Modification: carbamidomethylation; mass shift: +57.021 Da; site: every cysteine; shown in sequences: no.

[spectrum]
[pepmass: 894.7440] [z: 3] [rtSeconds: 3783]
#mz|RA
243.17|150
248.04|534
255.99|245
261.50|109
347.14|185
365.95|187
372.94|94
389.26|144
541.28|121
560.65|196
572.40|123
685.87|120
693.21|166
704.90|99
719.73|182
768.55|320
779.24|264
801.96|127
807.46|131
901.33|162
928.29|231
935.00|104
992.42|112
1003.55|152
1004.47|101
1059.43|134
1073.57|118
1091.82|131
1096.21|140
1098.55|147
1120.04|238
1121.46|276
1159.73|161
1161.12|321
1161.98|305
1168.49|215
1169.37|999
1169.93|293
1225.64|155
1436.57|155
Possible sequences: {"SCVPGAQKDRFPNLCSSCAGTGANK": "90%"}
Mods: only the fixed ones; Chemical formula: C108H176N36O38S3; Matched intensity: 31%; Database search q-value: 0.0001; Organism: Mus musculus; Observed mass: 2681.210 Da
Annotated peaks:
389.26 y_4
1225.64 y_12
1436.57 y_14
928.29 y_17^2
992.42 y_18^2
1091.82 y_20^2
1120.04 y_21^2
1168.49 y_22^2
248.04 b_2
347.14 b_3
243.17 y_2-H2O
1159.73 y_22-H2O^2
1059.43 b_19-H2O^2

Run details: Taxonomy: Mus musculus. Cleavage enzyme: trypsin. MS2 resolution: low (0.5 m/z tolerance).